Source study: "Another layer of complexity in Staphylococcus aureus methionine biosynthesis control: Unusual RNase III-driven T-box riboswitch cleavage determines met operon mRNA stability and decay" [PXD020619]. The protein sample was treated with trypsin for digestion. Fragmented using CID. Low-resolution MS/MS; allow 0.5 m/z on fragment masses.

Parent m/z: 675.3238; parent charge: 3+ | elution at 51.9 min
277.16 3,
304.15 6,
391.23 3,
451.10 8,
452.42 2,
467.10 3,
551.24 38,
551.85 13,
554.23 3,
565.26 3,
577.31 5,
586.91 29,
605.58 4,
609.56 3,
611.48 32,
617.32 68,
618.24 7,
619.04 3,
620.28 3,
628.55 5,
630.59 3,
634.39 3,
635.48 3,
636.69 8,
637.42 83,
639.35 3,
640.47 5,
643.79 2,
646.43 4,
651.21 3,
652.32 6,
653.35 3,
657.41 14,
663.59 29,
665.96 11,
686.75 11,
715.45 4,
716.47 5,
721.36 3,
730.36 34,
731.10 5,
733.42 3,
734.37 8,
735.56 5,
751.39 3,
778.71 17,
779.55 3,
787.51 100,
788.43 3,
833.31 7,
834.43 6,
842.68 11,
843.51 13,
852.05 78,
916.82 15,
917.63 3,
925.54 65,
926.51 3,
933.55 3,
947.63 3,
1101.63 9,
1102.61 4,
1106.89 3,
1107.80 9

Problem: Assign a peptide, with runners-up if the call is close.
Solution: SSFENSVTAPAGNQGHGLDK(+8.01) (0.99)

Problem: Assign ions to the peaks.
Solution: b_3-H2O = 304.15, b_4 = 451.10, y_11(2+) = 551.24, b_5 = 565.26, y_5 = 577.31, y_12(2+) = 586.91, y_18(3+) or y_6-NH3 = 617.32, y_6 = 634.39, y_13(2+) = 637.42, b_6 = 652.32, b_6 iso1 = 653.35, y_14(2+) or b_14-H2O(2+) = 686.75, y_15(2+) = 730.36, b_7 = 751.39, y_16-H2O(2+) or y_16-NH3(2+) = 778.71, y_16(2+) = 787.51, y_17(2+) = 852.05, y_18-H2O(2+) or y_18-NH3(2+) = 916.82, y_18(2+) = 925.54, y_9 = 933.55, y_11 = 1101.63, y_11 iso1 = 1102.61

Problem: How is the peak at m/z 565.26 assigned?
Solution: You are looking at b_5 at m/z 565.26, which corresponds to the first 5 residues (SSFEN), charge 1+.